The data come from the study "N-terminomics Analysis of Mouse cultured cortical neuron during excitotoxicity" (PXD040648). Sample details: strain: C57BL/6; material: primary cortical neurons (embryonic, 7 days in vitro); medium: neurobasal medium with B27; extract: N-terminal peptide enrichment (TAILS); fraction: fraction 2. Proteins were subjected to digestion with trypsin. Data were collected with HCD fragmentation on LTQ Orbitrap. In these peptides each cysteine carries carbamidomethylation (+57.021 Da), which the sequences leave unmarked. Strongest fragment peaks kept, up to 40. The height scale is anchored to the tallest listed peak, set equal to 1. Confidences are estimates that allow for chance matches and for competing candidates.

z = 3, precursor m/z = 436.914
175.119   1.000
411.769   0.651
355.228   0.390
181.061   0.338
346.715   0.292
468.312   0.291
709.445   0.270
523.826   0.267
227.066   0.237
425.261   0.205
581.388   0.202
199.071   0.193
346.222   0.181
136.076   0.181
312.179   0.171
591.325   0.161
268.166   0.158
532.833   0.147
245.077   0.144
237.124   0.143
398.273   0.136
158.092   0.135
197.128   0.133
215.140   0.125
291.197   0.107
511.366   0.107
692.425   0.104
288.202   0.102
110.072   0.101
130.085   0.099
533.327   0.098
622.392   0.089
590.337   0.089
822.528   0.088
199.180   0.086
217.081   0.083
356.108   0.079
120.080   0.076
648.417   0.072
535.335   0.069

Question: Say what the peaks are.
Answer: 175.12 -> y1, 312.18 -> y2, 425.26 -> y3, 581.39 -> y4, 291.20 -> y4++, 709.45 -> y5, 355.23 -> y5++, 822.53 -> y6, 411.77 -> y6++, 468.31 -> y7++, 532.83 -> y8++, 245.08 -> b2, 158.09 -> y1-NH3, 692.43 -> y5-NH3, 346.72 -> y5-NH3++, 523.83 -> y8-H2O++, 227.07 -> b2-H2O, 356.11 -> b3-H2O, 217.08 -> a2, 398.27 -> int. IQK(+28.03), 535.34 -> int. QK(+28.03)IH, 110.07 -> Imm-H

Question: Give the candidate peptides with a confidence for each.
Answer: EDELIQK(+28.03)IHR, 90%

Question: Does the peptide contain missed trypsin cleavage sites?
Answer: None present.

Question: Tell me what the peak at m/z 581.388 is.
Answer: Ion y4 is the peak at m/z 581.388: the last 4 residues (KIHR), charge 1+.

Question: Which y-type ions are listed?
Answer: y1, y2, y3, y4, y5, y6, y7 and y8.